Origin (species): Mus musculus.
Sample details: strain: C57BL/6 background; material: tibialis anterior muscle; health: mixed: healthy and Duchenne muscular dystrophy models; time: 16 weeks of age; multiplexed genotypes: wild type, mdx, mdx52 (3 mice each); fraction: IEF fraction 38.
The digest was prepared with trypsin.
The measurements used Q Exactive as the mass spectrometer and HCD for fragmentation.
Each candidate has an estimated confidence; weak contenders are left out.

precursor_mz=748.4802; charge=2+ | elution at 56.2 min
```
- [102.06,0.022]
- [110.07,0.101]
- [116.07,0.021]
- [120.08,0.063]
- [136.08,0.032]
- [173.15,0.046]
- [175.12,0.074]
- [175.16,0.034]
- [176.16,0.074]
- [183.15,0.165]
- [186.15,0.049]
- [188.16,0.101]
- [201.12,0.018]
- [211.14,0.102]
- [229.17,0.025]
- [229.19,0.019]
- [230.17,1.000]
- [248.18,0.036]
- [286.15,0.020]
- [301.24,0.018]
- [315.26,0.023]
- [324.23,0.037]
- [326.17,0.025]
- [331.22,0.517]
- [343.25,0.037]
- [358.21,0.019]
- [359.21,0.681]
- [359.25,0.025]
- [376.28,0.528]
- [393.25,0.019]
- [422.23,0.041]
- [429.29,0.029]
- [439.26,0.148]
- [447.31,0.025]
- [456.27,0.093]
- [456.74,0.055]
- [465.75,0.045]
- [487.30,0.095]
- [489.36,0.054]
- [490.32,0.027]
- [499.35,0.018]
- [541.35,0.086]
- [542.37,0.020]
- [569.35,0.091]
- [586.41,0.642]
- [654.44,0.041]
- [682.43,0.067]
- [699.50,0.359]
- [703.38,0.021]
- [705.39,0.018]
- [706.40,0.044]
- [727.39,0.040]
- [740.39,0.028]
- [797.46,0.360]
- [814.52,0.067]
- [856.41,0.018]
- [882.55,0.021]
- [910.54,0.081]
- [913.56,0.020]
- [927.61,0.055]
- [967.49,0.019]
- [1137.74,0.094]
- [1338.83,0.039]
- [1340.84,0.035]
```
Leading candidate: [TMT6plex]-EPILDLPLK[TMT6plex]
Chance of being right: 0.99
Mods: a TMT 6/10/11-plex tag on the N-terminus and a TMT 6/10/11-plex tag on K9 | Elemental formula: C65[13C]8H124N12[15N]2O18 | Share of listed intensity explained: 79% | Cleavages seen: 8 of 8 | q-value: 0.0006 | Organism: Mus musculus | Neutral mass: 1494.946 Da
What each peak is:
- 102.06: immonium E
- 183.15: internal PI-CO
- 211.14: internal PI
- 230.17: intact tag
- 324.23: internal PIL
- 326.17: internal DLP
- 331.22: a1
- 359.21: b1
- 359.25: y1-NH3
- 376.28: y1
- 439.26: internal PILD
- 456.27: b2
- 489.36: y2
- 541.35: a3
- 569.35: b3
- 586.41: y3
- 654.44: a4
- 682.43: b4
- 699.50: y4
- 797.46: b5
- 814.52: y5
- 882.55: a6
- 910.54: b6
- 927.61: y6
- 1137.74: y8